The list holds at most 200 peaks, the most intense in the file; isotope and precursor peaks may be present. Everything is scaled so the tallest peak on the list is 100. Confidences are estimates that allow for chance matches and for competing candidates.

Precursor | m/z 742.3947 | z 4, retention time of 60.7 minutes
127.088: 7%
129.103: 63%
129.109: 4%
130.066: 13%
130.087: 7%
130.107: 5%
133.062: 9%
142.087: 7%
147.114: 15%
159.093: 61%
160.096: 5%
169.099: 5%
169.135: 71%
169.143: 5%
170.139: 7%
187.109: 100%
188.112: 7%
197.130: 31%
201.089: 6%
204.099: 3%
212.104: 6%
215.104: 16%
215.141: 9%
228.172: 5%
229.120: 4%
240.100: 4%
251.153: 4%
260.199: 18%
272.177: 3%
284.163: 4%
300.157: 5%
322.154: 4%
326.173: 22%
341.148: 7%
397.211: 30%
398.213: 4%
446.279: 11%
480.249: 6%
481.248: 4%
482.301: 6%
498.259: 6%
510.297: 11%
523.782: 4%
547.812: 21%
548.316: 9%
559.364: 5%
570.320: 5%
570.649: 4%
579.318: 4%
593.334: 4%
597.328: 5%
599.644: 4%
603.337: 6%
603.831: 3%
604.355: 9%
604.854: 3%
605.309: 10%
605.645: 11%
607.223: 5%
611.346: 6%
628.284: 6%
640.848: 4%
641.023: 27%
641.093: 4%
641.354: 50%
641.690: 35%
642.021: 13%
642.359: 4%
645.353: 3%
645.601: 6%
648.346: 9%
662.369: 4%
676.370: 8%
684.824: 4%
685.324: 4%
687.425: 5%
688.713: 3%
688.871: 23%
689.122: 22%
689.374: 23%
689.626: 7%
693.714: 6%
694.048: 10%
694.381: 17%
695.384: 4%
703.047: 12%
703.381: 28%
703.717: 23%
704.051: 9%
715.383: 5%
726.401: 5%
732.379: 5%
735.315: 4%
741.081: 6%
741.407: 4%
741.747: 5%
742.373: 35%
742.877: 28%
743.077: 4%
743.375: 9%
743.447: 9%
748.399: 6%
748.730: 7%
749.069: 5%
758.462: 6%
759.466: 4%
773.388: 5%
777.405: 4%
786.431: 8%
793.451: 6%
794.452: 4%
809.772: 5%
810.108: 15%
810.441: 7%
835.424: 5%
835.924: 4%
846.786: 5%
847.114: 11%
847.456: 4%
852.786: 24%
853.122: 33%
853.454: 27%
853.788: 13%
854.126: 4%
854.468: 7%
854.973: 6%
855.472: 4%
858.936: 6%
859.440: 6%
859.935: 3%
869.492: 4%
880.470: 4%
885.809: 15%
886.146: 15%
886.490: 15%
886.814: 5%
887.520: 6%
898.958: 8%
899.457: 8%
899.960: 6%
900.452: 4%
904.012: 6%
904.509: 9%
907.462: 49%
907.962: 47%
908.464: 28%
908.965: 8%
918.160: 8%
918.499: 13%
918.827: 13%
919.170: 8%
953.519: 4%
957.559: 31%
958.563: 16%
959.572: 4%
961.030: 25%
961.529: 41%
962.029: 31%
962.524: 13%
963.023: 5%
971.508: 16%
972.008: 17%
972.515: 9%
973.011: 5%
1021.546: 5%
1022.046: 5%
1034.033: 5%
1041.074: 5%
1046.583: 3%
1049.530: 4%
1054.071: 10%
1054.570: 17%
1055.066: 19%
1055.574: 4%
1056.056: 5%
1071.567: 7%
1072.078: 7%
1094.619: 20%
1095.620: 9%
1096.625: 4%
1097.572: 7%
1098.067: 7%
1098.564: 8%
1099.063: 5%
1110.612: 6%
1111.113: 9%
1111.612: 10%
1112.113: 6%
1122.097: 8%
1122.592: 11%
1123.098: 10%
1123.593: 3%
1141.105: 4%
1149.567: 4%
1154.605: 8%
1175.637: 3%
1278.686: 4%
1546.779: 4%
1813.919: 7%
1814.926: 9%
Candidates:
1. DVPVEALTTVKPYCNEIHAQAQLWLK (99%)
Chemical formula: C135H212N34O39S
Calculated monoisotopic mass: 2965.5372 Da
Mass error: +4.2 ppm
Share of listed intensity explained: 50%
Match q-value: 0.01
Precursor neutral mass: 2965.550 Da
Annotation: 129.103 [y1-H2O] | 130.087 [y1-NH3] | 147.114 [y1] | 159.093 [Imm-W] | 160.096 [Imm-W iso1] | 187.109 [a2] | 188.112 [a2 iso1] | 215.104 [b2] | 260.199 [y2] | 284.163 [a3] | 300.157 [int. VEA] | 326.173 [int. PVE] | 397.211 [int. PVEA] | 398.213 [int. PVEA iso1] | 446.279 [y3] | 510.297 [int. PVEAL] | 547.812 [y9^2+] | 548.316 [y9^2+ iso1] | 559.364 [y4] | 604.355 [y10^2+] | 604.854 [y10^2+ iso1] | 605.309 [y15^3+] | 605.645 [y15^3+ iso1] | 607.223 [int. PYCNE] | 611.346 [int. PVEALT] | 687.425 [y5] | 688.871 [y24^4+] | 689.122 [y24^4+ iso1] | 689.374 [y24^4+ iso2] | 689.626 [y24^4+ iso3] | 748.399 [y19^3+] | 748.730 [y19^3+ iso1] | 749.069 [y19^3+ iso2] | 758.462 [y6] | 759.466 [y6 iso1] | 777.405 [y13^2+] | 809.772 [y21^3+] | 810.108 [y21^3+ iso1] | 810.441 [y21^3+ iso2] | 852.786 [y22^3+] | 853.122 [y22^3+ iso1] | 853.454 [y22^3+ iso2] | 853.788 [y22^3+ iso3] | 858.936 [y14^2+] | 859.440 [y14^2+ iso1] | 859.935 [y14^2+ iso2] | 869.492 [y7-NH3] | 885.809 [y23^3+] | 886.146 [y23^3+ iso1] | 907.462 [y15^2+] | 907.962 [y15^2+ iso1] | 908.464 [y15^2+ iso2] | 908.965 [y15^2+ iso3] | 918.160 [y24^3+] | 918.499 [y24^3+ iso1] | 918.827 [y24^3+ iso2] | 919.170 [y24^3+ iso3] | 957.559 [y8] | 958.563 [y8 iso1] | 959.572 [y8 iso2] | 971.508 [y16^2+] | 972.008 [y16^2+ iso1] | 972.515 [y16^2+ iso2] | 973.011 [y16^2+ iso3] | 1071.567 [y18^2+] | 1072.078 [y18^2+ iso1] | 1094.619 [y9] | 1095.620 [y9 iso1] | 1096.625 [y9 iso2] | 1122.097 [y19^2+] | 1122.592 [y19^2+ iso1] | 1123.098 [y19^2+ iso2] | 1123.593 [y19^2+ iso3] | 1278.686 [y22^2+] | 1813.919 [y15] | 1814.926 [y15 iso1]

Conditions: Proteins were digested with trypsin. The mass spectrometer used was Orbitrap Exploris 480, with HCD as the fragmentation method.